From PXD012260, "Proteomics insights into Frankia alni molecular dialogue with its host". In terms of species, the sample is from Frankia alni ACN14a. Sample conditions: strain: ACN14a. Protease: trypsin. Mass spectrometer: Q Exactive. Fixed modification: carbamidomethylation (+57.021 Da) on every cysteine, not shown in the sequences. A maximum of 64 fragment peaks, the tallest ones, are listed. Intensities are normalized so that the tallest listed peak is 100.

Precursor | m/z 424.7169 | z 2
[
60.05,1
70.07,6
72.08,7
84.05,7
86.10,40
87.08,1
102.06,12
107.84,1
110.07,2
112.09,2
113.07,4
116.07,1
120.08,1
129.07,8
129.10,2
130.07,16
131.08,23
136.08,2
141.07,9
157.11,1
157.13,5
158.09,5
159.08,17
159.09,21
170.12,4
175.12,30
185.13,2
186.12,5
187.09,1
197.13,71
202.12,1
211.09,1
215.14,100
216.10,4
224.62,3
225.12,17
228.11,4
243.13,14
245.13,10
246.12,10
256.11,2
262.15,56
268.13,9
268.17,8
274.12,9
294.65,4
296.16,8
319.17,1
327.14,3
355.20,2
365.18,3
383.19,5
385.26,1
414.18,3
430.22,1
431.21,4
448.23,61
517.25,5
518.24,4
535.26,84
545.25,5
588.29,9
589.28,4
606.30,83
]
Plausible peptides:
- ELASWSR | confident, 99%
Modified residues: none
Elemental formula: C37H57N11O12
Monoisotopic mass: 847.4188 Da
Precursor mass error: +0.5 ppm
Bonds covered: 5 of 6
From protein: Nitroreductase domain-containing protein (FRAAL1586, Q0RQD4)
Taxon: Frankia alni
Neutral mass: 847.419 Da
Fragment ions: 60.05 -> imm. S, 84.05 -> imm. E-H2O, 86.10 -> imm. L/I, 102.06 -> a1+, 112.09 -> imm. R-NH3, 131.08 -> AS-CO internal, 141.07 -> AS-H2O internal, 157.11 -> y1-H2O+, 157.13 -> LA-CO internal, 158.09 -> y1-NH3+, 159.08 -> AS internal, 159.09 -> imm. W, 175.12 -> y1+, 185.13 -> LA internal, 215.14 -> a2+, 225.12 -> b2-H2O+, 243.13 -> b2+, 245.13 -> y2-NH3+, 246.12 -> SW-CO internal, 256.11 -> SW-H2O internal, 262.15 -> y2+, 268.13 -> y4++, 274.12 -> SW internal, 294.65 -> y5-H2O++, 296.16 -> b3-H2O+, 383.19 -> b4-H2O+, 430.22 -> y3-H2O+, 431.21 -> y3-NH3+, 448.23 -> y3+, 517.25 -> y4-H2O+, 518.24 -> y4-NH3+, 535.26 -> y4+, 588.29 -> y5-H2O+, 606.30 -> y5+